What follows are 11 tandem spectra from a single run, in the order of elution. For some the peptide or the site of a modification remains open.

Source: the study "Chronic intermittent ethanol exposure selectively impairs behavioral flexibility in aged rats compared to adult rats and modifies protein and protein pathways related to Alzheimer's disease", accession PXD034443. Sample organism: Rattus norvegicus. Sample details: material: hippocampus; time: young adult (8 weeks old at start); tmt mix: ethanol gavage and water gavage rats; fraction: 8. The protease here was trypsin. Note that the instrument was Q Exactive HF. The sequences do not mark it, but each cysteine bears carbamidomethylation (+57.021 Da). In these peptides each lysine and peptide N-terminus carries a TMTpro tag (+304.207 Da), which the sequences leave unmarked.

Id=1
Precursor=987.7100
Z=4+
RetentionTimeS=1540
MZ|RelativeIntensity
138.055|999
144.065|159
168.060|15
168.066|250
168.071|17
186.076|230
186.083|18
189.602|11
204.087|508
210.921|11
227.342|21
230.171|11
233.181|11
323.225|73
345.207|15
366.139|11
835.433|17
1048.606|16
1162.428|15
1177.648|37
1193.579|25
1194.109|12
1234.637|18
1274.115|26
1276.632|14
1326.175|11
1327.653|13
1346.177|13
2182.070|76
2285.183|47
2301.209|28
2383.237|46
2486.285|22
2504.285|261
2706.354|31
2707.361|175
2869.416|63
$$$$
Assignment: no reliable match
Precursor neutral mass: 3946.811 Da

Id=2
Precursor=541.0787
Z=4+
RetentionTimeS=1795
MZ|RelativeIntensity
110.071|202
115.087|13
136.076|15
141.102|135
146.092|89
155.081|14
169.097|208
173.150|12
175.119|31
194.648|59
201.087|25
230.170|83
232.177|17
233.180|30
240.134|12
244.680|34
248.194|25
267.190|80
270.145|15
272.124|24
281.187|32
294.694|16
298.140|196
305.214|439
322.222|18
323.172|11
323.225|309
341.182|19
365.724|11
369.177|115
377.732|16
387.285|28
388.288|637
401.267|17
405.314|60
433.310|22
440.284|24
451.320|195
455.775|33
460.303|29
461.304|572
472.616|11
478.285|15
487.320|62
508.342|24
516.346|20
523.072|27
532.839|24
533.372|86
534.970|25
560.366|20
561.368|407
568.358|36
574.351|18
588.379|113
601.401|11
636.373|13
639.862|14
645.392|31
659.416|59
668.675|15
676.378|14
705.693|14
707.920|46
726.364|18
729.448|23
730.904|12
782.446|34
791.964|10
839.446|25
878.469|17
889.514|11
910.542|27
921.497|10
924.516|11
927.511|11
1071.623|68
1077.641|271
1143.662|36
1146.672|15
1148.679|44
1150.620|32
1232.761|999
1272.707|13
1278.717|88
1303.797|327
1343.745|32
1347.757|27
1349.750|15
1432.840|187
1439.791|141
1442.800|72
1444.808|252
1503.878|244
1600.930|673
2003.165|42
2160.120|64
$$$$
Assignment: unassigned
Precursor neutral mass: 2160.286 Da

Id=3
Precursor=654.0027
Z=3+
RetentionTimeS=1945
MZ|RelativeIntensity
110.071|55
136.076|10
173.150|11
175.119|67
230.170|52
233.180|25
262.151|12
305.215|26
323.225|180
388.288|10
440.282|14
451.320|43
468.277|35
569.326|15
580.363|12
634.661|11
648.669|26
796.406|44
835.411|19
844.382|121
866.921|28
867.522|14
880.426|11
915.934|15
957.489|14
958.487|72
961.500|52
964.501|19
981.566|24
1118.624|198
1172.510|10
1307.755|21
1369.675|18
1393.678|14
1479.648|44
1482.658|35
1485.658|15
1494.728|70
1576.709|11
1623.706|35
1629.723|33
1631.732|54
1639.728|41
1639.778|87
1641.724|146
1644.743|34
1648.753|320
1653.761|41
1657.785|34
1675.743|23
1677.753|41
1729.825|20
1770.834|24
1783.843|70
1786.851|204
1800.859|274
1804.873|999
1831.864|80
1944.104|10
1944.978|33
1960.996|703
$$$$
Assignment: SAEGGEMEEREK
Confidence: weak, 60%
Precursor neutral mass: 1958.986 Da
Matched peaks: 451.320 y(1)+, 305.215 cleaved tag, 835.411 b(6)+, 580.363 y(2)+

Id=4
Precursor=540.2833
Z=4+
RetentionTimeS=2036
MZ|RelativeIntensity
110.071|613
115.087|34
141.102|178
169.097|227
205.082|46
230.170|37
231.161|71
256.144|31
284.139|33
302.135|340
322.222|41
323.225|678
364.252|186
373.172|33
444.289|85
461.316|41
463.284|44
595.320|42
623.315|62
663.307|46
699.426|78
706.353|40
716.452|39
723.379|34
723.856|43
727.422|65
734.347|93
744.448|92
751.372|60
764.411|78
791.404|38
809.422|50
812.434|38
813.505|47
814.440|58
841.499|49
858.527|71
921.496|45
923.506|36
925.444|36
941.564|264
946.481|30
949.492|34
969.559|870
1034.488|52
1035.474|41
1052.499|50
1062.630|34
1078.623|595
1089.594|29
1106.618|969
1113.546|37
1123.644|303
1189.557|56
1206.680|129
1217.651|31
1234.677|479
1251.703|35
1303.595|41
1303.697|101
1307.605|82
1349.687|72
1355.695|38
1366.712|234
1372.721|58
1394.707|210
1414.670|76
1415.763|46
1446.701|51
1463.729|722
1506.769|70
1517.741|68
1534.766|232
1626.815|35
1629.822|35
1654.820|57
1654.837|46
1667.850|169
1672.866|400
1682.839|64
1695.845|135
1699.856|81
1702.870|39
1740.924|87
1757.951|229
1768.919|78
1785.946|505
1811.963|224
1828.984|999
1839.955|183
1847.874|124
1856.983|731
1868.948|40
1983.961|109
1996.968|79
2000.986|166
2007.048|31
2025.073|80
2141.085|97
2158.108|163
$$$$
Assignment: unidentified
Precursor neutral mass: 2157.104 Da

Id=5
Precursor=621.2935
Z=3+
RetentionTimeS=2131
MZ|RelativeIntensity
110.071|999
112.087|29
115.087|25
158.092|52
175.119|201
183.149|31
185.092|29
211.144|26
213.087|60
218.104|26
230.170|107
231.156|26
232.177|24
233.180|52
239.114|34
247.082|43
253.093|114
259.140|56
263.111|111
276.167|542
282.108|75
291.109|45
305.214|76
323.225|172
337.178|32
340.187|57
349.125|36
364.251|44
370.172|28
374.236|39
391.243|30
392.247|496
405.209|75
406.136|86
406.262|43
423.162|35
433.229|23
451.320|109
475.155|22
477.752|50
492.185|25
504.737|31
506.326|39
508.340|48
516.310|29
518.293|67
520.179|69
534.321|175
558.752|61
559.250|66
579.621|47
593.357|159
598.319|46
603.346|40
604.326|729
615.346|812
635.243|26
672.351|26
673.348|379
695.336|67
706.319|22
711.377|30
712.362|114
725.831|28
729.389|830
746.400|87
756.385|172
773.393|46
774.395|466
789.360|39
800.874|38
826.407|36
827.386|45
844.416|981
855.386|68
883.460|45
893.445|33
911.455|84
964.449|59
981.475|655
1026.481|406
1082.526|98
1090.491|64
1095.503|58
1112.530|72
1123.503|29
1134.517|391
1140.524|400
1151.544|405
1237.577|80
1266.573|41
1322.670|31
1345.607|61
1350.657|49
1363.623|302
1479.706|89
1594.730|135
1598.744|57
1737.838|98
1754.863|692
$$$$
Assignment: none found
Precursor neutral mass: 1860.859 Da

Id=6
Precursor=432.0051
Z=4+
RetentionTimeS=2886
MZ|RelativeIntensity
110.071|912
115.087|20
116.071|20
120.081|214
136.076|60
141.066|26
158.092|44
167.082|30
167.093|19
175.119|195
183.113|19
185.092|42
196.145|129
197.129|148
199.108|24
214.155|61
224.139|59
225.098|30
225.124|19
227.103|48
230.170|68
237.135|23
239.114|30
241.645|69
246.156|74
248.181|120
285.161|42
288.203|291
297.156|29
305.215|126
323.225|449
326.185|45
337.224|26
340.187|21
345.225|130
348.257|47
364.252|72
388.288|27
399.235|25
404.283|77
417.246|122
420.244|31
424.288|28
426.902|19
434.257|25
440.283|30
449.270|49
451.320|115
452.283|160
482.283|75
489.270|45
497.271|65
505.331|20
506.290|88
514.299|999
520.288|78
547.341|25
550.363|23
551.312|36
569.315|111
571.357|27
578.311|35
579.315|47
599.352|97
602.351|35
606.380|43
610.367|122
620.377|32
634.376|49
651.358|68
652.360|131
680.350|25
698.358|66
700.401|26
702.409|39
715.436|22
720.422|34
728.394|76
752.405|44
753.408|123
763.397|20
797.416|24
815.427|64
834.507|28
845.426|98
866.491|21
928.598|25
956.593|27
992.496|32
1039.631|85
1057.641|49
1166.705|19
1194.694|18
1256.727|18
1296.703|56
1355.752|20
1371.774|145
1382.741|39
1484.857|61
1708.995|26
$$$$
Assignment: QLLNSITHPEIR
Confidence: strong, 90%
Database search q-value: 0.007; From protein: Dephospho-CoA kinase domain-containing protein (Dcakd, Q6AY55); Precursor neutral mass: 1723.991 Da; Residues whose order the peaks leave open: Q1-I6
Matched peaks: 514.299 y(4)+, 110.071 Imm-H, 288.203 y(2)+, 175.119 y(1)+, 305.215 cleaved tag, 417.246 y(3)+, 651.358 y(5)+, 497.271 y(4)-NH3+, 326.185 y(5)++, 158.092 y(1)-NH3+, 752.405 y(6)+, 399.235 y(3)-H2O+, 340.187 int(PEI)
Likely also present: FFESHVAR/3 at m/z 432.91, with 246.156 y(2)+, 345.225 y(3)+, 482.283 y(4)+, 569.315 y(5)+, 599.352 b(2)+, 698.358 y(6)+, 728.394 b(3)+, 815.427 b(4)+, 845.426 y(7)+

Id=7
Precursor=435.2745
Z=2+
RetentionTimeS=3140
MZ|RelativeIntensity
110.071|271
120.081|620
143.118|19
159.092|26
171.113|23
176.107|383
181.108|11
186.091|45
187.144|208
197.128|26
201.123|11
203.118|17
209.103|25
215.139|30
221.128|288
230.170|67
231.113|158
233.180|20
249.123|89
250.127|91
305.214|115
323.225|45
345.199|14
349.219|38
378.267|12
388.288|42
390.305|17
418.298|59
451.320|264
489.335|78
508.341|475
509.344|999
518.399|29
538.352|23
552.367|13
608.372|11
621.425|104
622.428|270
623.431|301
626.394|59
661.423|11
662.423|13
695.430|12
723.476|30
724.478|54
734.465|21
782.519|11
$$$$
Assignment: no reliable match
Precursor neutral mass: 868.534 Da

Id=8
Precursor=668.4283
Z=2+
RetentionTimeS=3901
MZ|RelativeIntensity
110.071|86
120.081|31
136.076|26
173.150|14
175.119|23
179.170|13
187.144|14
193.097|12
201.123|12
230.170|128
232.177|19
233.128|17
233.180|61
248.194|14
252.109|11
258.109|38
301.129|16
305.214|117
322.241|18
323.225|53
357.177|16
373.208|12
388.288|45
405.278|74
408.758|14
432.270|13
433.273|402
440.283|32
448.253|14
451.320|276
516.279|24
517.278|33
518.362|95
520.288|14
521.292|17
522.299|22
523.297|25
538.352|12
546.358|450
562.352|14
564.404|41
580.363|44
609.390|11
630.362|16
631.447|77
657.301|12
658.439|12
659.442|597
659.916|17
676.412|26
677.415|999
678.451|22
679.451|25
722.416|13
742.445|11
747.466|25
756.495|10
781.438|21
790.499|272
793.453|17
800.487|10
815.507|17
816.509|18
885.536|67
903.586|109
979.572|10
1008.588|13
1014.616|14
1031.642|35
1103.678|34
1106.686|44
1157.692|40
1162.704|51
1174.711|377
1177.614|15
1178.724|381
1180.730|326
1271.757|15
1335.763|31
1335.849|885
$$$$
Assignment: unidentified
Precursor neutral mass: 1334.842 Da

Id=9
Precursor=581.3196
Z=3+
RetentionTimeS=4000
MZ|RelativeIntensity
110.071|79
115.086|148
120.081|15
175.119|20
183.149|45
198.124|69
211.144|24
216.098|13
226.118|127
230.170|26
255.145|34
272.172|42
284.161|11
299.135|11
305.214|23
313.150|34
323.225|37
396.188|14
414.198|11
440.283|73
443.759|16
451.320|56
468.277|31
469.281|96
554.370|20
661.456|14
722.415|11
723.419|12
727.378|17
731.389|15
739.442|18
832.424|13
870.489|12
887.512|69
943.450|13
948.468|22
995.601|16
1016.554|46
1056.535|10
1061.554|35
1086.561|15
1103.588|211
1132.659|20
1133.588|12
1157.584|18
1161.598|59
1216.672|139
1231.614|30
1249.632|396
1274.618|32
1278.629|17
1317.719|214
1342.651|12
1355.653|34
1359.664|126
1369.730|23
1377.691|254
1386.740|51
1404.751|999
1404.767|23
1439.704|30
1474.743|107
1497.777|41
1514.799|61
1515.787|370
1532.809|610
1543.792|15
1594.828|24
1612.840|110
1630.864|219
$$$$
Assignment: no confident match
Precursor neutral mass: 1740.937 Da

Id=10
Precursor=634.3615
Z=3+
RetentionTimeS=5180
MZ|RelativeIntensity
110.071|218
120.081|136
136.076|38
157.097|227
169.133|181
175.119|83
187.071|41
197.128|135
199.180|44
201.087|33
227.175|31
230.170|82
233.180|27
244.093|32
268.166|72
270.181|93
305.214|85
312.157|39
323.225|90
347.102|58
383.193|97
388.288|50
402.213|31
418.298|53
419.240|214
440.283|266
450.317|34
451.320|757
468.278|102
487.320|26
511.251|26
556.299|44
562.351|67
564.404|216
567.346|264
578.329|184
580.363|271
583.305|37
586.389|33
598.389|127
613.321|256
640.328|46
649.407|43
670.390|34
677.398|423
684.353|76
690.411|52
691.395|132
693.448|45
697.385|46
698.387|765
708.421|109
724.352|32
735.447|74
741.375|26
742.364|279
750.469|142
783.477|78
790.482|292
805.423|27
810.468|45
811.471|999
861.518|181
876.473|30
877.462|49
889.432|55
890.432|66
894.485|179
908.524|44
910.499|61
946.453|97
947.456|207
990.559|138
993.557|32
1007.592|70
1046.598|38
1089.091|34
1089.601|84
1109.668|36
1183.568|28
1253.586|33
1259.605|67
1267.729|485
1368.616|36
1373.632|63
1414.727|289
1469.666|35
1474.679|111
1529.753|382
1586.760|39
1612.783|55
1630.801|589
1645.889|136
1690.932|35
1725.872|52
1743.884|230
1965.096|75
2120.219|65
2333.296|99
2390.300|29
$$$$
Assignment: YVMLPVADQEK
Confidence: very strong, 99%
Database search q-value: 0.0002; From protein: Haptoglobin (Hp, P06866); Precursor neutral mass: 1900.063 Da; Residues whose order the peaks leave open: A7-D8
Matched peaks: 811.471 b(4)+, 698.387 b(3)+, 451.320 y(1)+, 580.363 y(2)+, 440.283 a(1)+, 567.346 b(2)+, 894.485 y(5)+, 691.395 y(3)-NH3+, 708.421 y(3)+, 468.278 b(1)+, 383.193 int(PVAD), 305.214 cleaved tag, 783.477 a(4)+, 268.166 int(PVA), 1007.592 b(6)+, 562.351 y(2)-H2O+, 690.411 y(3)-H2O+, 877.462 y(5)-NH3+, 908.524 b(5)+, 136.076 Imm-Y, 670.390 a(3)+, 993.557 y(6)+, 876.473 y(5)-H2O+, 511.251 int(PVADQ)

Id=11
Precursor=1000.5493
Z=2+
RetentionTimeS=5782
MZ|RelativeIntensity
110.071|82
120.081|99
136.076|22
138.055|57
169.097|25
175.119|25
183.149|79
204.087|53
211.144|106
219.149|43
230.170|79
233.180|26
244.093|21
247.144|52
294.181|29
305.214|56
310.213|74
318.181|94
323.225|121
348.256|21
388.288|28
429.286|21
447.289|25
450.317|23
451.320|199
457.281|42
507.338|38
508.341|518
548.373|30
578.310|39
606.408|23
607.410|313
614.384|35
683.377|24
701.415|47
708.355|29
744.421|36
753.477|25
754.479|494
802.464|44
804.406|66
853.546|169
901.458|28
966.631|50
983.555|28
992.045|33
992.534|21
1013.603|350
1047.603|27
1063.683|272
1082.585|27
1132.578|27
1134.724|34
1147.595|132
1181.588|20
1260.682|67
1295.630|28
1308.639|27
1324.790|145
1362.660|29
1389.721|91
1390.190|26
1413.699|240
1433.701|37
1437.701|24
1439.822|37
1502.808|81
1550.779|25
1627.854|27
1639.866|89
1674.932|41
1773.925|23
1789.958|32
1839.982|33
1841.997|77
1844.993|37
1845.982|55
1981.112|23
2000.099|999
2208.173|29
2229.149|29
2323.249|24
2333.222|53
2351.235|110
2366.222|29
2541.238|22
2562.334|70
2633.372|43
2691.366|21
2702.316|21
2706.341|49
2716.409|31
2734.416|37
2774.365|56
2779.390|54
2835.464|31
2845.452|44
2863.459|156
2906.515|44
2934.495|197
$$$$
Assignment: no confident match
Precursor neutral mass: 1999.084 Da